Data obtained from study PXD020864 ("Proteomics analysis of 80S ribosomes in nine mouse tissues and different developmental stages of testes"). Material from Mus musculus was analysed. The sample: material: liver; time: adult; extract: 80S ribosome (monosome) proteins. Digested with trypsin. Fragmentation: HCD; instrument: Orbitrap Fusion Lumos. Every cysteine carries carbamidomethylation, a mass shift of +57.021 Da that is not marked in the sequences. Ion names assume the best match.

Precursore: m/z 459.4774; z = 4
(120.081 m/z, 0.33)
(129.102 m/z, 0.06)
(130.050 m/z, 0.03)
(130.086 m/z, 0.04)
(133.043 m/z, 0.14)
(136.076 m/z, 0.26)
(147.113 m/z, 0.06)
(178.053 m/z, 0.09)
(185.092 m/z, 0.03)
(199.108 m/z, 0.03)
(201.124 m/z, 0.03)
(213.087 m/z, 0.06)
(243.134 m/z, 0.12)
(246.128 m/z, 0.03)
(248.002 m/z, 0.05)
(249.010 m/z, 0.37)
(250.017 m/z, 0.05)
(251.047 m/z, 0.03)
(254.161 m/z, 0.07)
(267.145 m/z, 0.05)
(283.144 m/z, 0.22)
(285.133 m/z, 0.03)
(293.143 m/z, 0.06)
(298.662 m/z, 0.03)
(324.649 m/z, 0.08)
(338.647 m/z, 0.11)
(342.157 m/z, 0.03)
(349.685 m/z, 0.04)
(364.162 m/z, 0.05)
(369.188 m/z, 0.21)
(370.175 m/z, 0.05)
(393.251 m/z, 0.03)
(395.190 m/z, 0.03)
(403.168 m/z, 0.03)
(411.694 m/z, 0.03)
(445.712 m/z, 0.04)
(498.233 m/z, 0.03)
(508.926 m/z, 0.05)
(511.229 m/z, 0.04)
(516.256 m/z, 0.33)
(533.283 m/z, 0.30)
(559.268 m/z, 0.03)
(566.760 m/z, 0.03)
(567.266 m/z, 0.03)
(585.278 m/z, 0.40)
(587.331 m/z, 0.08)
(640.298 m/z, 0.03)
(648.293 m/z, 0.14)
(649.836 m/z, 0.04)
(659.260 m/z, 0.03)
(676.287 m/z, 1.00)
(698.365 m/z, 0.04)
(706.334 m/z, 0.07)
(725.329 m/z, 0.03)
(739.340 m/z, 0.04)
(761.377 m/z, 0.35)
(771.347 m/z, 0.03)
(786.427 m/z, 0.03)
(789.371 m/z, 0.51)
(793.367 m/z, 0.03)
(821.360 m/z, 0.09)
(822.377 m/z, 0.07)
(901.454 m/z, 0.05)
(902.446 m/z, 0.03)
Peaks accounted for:
mz,ion
147.113,y(1)
393.251,y(3)
587.331,y(5)
786.427,y(7)
901.454,y(8)
649.836,y(11)^2
508.926,y(13)^3
821.360,b(6)
129.102,y(1)-H2O
130.086,y(1)-NH3
698.365,y(6)-NH3
349.685,y(6)-NH3^2
283.144,a(2)
793.367,a(6)
120.081,imm. F
136.076,imm. Y
Candidate: FYPEHFLDAQGHFVK
Reliability: very high, 99%
Modified residues: none
Elemental formula: C89H119N21O22
Calculated monoisotopic mass: 1833.8839 Da
Mass error: -1.8 ppm
Intensity explained: 21%
Cleavages seen: 8 of 14
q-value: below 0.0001